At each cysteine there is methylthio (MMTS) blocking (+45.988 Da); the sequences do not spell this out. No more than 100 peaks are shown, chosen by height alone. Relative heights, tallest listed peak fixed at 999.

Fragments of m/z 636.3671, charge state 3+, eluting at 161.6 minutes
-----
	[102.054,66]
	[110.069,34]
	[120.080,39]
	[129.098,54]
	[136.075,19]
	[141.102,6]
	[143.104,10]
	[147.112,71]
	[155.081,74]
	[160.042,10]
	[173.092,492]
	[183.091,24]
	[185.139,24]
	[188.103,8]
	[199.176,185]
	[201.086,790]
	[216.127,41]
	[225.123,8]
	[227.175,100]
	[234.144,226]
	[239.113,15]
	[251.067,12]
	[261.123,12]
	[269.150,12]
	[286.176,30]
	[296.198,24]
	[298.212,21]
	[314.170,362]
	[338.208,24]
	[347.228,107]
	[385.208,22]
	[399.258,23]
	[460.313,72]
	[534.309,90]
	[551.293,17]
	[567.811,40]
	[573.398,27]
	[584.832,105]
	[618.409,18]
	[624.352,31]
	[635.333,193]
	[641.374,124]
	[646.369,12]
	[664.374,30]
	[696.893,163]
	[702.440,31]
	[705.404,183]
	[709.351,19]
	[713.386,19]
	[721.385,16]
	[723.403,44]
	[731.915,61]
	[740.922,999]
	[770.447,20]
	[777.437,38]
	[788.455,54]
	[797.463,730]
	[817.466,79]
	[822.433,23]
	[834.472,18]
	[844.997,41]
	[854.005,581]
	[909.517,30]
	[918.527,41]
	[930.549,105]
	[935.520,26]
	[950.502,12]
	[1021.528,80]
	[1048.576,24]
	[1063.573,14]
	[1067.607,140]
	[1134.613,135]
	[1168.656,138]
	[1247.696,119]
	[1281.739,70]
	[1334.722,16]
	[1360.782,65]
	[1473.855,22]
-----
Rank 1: AELLAQLTHLDEILLSK 99%
Mods: none
Elemental formula: C86H147N21O27
Calculated monoisotopic mass: 1906.0775 Da
Error: +1.0 ppm
Explained intensity: 79%
Cleavages seen: 16 of 16
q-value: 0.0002
Observed mass: 1906.079 Da
Order taken from the database: none
Peak assignments: Imm-E 102.054 | Imm-H 110.069 | y(1) 147.112 | a(2) 173.092 | b(2) 201.086 | LL internal 227.175 | y(2) 234.144 | TH internal 239.113 | a(3) 286.176 | LLA internal 298.212 | b(3) 314.170 | y(3) 347.228 | y(4) 460.313 | y(9) 2+ 534.309 | y(5) 573.398 | y(10) 2+ 584.832 | y(11) 2+ 641.374 | y(12)-NH3 2+ 696.893 | y(6) 702.440 | y(12) 2+ 705.404 | y(13)-H2O 2+ 731.915 | y(13) 2+ 740.922 | y(14)-H2O 2+ 788.455 | y(14) 2+ 797.463 | y(7) 817.466 | y(15)-H2O 2+ 844.997 | y(15) 2+ 854.005 | y(16)-H2O 2+ 909.517 | y(16) 2+ 918.527 | y(8) 930.549 | y(9) 1067.607 | y(10) 1168.656 | y(11) 1281.739

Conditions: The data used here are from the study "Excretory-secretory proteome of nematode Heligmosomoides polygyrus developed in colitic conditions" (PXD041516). Source organism: Heligmosomoides polygyrus bakeri. Experimental condition: material: excretory-secretory products; time: L4 stage (6 days post infection). Enzymatic digestion was performed using trypsin. Run on LTQ Orbitrap Elite.